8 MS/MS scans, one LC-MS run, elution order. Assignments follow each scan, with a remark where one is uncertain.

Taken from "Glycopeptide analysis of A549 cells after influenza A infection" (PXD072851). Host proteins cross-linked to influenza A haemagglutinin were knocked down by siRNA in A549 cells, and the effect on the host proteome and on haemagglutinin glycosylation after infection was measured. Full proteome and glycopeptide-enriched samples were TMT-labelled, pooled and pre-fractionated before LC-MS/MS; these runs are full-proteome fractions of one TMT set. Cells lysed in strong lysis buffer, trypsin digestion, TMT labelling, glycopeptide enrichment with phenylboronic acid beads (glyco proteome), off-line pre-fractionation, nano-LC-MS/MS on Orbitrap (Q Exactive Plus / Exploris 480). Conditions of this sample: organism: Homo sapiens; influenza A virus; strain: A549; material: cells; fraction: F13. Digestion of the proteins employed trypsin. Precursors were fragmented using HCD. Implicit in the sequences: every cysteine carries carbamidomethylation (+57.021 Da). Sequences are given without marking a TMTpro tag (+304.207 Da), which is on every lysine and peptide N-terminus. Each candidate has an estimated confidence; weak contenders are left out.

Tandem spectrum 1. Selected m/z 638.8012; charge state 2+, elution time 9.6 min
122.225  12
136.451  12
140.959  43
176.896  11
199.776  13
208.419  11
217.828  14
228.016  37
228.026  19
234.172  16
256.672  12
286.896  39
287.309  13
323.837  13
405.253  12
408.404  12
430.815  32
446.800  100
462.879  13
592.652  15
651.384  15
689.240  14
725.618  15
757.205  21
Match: no peptide assigned

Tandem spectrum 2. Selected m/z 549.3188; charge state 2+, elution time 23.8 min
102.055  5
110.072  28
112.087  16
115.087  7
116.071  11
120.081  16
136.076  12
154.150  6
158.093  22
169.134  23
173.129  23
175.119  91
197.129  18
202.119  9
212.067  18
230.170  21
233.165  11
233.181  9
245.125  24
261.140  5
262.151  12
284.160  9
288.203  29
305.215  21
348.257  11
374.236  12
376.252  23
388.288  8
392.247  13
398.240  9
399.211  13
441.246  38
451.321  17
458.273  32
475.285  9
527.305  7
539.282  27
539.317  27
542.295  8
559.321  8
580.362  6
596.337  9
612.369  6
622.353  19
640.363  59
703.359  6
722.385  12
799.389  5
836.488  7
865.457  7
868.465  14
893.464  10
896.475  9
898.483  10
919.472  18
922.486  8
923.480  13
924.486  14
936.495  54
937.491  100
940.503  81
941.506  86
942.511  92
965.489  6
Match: AYTPVSR
Est. probability: 70%
Not ruled out: other (30%)
Identified fragments: 175.119 is y1+ | 262.151 is y2+ | 458.273 is y4+ | 559.321 is y5+ | 722.385 is y6+ | 376.252 is b1+ | 539.317 is b2+ | 640.363 is b3+ | 836.488 is b5+ | 158.093 is y1-NH3+ | 245.125 is y2-NH3+ | 441.246 is y4-NH3+ | 542.295 is y5-NH3+ | 622.353 is b3-H2O+ | 348.257 is a1+ | 612.369 is a3+ | 284.160 is internal-PVS | 112.087 is R-NH3 immonium | 136.076 is Y immonium | 305.215 is cleaved tag

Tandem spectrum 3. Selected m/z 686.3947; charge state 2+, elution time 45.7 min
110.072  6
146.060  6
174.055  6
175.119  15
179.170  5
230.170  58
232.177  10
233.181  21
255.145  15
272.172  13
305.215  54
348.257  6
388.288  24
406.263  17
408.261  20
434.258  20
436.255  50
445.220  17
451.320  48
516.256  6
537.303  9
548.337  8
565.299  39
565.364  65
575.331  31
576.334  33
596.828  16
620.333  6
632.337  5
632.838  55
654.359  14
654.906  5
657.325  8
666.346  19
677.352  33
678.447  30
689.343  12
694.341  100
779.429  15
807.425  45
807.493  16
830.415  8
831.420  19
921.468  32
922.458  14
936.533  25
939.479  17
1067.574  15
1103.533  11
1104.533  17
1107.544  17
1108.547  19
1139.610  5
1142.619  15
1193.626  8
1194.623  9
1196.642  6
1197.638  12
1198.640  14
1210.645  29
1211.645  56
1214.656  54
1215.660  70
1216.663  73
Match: no peptide assigned

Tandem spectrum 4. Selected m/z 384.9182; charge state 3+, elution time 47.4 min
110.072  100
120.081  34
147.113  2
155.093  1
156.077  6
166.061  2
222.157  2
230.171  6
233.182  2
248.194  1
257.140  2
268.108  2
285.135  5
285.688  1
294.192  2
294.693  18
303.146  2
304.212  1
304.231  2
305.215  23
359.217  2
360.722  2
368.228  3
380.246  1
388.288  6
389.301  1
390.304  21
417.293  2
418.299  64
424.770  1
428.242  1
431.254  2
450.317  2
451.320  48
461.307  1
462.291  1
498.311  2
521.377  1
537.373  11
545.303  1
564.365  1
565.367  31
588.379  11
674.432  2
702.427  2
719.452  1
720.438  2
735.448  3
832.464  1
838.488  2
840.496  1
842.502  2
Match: none found

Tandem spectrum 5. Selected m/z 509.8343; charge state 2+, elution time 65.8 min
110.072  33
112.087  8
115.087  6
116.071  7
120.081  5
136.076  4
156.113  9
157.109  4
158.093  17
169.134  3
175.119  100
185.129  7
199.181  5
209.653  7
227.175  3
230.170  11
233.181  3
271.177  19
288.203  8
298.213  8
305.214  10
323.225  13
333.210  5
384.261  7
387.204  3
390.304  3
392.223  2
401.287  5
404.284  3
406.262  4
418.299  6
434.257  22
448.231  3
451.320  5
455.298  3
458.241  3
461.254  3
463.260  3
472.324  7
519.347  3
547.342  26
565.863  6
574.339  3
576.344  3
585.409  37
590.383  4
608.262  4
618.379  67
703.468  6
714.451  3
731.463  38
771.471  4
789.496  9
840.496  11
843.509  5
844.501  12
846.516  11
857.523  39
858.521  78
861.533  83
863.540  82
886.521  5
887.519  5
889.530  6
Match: unassigned

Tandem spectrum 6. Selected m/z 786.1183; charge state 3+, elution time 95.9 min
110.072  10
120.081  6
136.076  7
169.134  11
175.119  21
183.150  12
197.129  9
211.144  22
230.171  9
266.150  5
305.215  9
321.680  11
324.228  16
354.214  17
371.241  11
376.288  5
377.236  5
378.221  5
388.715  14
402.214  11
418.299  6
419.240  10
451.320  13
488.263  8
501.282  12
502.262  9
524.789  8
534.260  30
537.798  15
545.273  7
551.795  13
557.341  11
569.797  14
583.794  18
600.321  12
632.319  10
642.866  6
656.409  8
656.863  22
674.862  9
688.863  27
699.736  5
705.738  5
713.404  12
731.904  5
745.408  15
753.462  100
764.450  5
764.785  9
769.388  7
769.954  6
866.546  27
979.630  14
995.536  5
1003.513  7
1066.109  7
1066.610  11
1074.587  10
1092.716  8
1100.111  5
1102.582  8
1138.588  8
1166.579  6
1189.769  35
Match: no reliable match

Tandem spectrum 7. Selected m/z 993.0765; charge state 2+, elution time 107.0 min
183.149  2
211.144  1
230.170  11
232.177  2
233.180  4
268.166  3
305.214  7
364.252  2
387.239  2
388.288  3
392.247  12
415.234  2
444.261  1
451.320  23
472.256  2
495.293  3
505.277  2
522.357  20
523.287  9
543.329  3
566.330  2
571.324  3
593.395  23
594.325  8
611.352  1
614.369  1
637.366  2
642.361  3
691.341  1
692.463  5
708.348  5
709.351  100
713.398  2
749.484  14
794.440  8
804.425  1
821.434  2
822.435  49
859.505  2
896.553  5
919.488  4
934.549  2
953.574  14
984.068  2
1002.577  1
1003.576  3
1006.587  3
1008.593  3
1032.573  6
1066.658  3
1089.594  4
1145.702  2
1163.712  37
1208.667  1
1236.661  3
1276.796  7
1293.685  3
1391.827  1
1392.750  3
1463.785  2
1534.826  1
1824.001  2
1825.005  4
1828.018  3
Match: not identified

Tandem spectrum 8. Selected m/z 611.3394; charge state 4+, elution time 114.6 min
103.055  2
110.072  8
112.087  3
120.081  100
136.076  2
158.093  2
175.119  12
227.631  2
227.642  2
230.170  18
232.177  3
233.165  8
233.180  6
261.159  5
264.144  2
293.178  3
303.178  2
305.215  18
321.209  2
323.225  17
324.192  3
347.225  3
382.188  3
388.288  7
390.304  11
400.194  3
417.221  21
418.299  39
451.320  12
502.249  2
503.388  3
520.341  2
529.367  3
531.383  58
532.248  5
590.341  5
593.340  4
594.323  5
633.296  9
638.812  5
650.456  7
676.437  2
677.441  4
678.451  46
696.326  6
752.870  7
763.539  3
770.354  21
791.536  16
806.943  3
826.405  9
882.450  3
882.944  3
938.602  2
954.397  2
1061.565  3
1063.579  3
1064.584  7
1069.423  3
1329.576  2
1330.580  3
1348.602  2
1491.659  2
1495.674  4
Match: not identified